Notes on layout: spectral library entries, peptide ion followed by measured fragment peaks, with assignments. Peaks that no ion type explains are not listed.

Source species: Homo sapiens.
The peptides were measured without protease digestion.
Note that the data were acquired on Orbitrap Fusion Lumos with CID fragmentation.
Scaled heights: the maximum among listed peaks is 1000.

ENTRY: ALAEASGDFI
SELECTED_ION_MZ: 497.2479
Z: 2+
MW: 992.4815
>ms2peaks
279.171 : 131 <y2>
385.209 : 447 <b4>
433.212 : 140 <y4-H2O>
451.223 : 264 <y4>
456.248 : 458 <b5>
520.241 : 95 <y5-H2O>
538.252 : 474 <y5>
543.279 : 399 <b6>
591.279 : 125 <y6-H2O>
609.289 : 540 <y6>
715.328 : 268 <b8>
738.335 : 52 <y7>
844.392 : 49 <b9-H2O>
862.397 : 1000 <b9>
Posterior probability: 99%

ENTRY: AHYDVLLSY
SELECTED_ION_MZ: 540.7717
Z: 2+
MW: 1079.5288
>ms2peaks
182.082 : 174 <y1>
251.103 : 46 <y2-H2O>
269.114 : 550 <y2>
364.188 : 48 <y3-H2O>
382.198 : 107 <y3>
406.717 : 22 <b7^2>
450.236 : 182 <b8^2>
495.283 : 67 <y4>
586.264 : 148 <b5>
699.349 : 243 <b6>
812.433 : 1000 <b7>
854.432 : 26 <y7-H2O>
881.455 : 61 <b8-H2O>
899.465 : 544 <b8>
Posterior probability: 99%

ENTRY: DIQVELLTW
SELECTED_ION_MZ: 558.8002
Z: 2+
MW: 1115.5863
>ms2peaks
205.098 : 226 <y1>
306.146 : 369 <y2>
419.230 : 746 <y3>
456.247 : 153 <b4>
532.315 : 623 <y4>
585.290 : 654 <b5>
661.358 : 153 <y5>
698.376 : 1000 <b6>
811.457 : 422 <b7>
912.508 : 291 <b8>
Posterior probability: 99%